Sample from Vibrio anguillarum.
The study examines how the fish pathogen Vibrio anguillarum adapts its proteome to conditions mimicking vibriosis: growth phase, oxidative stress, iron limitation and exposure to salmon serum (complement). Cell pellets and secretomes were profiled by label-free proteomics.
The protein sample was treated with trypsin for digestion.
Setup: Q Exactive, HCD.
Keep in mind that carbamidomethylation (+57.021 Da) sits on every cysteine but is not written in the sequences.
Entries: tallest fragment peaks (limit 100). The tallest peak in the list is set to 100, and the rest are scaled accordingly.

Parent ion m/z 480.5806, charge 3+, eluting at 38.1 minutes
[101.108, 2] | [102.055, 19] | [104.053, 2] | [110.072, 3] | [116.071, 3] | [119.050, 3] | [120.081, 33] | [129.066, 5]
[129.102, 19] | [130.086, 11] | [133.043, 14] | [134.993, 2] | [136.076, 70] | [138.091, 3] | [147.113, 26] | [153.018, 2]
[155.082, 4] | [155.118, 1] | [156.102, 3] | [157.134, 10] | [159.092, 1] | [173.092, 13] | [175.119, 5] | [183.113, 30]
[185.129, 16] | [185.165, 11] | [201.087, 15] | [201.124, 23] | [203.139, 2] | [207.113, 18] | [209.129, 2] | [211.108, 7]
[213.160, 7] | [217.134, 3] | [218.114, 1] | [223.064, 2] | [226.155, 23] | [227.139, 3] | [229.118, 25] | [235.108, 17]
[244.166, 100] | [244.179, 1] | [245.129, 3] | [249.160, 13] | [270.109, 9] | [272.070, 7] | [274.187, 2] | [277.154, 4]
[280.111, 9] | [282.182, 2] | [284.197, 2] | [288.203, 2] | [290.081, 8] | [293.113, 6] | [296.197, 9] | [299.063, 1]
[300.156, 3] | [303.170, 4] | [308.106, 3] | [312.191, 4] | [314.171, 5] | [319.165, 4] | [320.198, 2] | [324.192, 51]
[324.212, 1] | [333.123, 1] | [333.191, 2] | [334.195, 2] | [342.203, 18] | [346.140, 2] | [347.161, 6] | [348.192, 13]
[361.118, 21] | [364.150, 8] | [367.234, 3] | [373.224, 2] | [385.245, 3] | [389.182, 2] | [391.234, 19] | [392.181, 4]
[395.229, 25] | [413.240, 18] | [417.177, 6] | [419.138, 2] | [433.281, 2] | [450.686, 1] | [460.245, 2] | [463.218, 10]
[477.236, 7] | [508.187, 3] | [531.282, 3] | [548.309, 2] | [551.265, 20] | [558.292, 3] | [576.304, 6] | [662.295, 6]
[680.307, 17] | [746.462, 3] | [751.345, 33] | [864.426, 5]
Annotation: y1 +K 147.11; y2 +P 244.17; y3 +F 391.23; y4 +C 551.27; y5 +E 680.31; y6 +A 751.35; y7 +I 864.43; b2 +EV 229.12; b3 +I 342.20; b4 +A 413.24; b5 +Y 576.30; y1-H2O 129.10; y1-NH3 130.09; y2-H2O 226.16; y2-NH3 227.14; y3-H2O 373.22; y5-H2O 662.30; b2-H2O 211.11; b3-H2O 324.19; b4-H2O 395.23; b5-H2O 558.29; a1 102.06; a2 201.12; a4 385.25; a5 548.31; internal-IA-CO 157.13; internal-AE-CO 173.09; internal-IA 185.13; internal-VI-CO 185.17; internal-AE 201.09; internal-AY-CO 207.11; internal-VI 213.16; internal-FP-CO 217.13; internal-AY 235.11; internal-FP 245.13; internal-YI-CO 249.16; internal-EC-H2O 272.07; internal-YI 277.15; internal-CF-CO 280.11; internal-VIA 284.20; internal-EC 290.08; internal-CF 308.11; internal-IAE 314.17; internal-IAY 348.19; internal-AEC 361.12; internal-YIAE 477.24; internal-AECF 508.19; imm(K) 101.11; imm(F) 120.08; imm(C(cam)) 133.04; imm(Y) 136.08
Top hit: EVIAYIAECFPK - 0.99
Modified residues: only the fixed ones
Elemental formula: C67H102N14O19S
Calculated mass: 1438.7166 Da
Precursor mass error: +2.3 ppm
Intensity explained: 81%
Protein's organism: Vibrio anguillarum
Precursor neutral mass: 1438.720 Da
Stretches of unproven order: E1-V2